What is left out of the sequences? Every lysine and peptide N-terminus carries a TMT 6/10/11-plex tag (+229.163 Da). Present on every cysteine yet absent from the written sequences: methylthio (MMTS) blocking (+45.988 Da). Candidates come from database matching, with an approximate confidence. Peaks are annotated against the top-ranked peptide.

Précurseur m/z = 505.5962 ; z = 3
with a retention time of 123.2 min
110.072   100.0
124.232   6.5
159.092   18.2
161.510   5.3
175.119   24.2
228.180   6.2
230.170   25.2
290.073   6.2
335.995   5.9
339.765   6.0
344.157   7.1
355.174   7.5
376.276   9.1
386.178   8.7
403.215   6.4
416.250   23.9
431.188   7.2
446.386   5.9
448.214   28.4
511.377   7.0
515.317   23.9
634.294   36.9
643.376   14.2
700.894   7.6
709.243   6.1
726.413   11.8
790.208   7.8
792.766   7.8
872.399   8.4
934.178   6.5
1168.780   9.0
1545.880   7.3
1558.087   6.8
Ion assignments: 110.072: immonium H, 159.092: immonium W, 175.119: y1, 230.170: whole tag, 344.157: y3-NH3, 386.178: y6++, 416.250: b1, 431.188: y4-NH3, 448.214: y4, 515.317: b2, 634.294: y5, 643.376: b3, 726.413: b4-H2O, 872.399: y7
Candidate sequences:
* WVQTHWSGER (prob. 99%)
Modifications: only the fixed ones
Elemental formula: C66[13C]4H100N19[15N]O18
Precursor mass error: +2.6 ppm
Intensity explained: 72%
Bond coverage: 7 of 9
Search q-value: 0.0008
Protein: Myomesin-1 (MYOM1, A0A5F9DAG5)
Organism: Oryctolagus cuniculus
Neutral mass: 1513.767 Da
Order taken from the database: S7-E9

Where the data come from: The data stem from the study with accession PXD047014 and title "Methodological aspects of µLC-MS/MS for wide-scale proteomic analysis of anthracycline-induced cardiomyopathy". Sample: Oryctolagus cuniculus. Sample details: strain: New Zealand White; material: left ventricular myocardium; tmt channels: daunorubicin-treated and saline control, 3 animals each. The enzyme used for digestion was trypsin. Instrument = Q Exactive; fragmentation = HCD.